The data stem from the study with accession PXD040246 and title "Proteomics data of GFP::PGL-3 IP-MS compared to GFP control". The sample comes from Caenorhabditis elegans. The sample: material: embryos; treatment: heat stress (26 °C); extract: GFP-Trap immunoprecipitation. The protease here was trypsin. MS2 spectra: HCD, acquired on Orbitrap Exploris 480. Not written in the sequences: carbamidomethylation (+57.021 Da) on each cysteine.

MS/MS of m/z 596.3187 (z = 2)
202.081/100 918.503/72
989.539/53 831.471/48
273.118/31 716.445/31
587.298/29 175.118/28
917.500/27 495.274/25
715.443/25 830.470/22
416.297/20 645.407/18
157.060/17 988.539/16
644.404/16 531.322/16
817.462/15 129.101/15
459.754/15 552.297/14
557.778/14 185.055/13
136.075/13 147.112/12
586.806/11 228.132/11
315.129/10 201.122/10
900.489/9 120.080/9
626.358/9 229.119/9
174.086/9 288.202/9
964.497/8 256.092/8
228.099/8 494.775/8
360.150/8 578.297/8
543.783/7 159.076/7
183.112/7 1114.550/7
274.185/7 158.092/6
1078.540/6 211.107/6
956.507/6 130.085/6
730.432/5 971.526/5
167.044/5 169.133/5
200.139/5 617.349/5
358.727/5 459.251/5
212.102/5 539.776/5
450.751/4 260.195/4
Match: INM(ox)SLDEIIK (confidence 0.90)
Modified residues: oxidation on M3; Chemical formula: C51H90N12O18S; Precursor error: +1.0 ppm; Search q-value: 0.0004; Order not fixed by the main ion series: D6-I8
Fragment assignments: 817.462 y7, 129.101 y1-H2O, 147.112 y1, 228.132 b2, 964.497 y8, 1078.540 y9, 211.107 b2-NH3, 130.085 y1-NH3, 730.432 y6, 200.139 a2, 617.349 y5, 539.776 y9++, 260.195 y2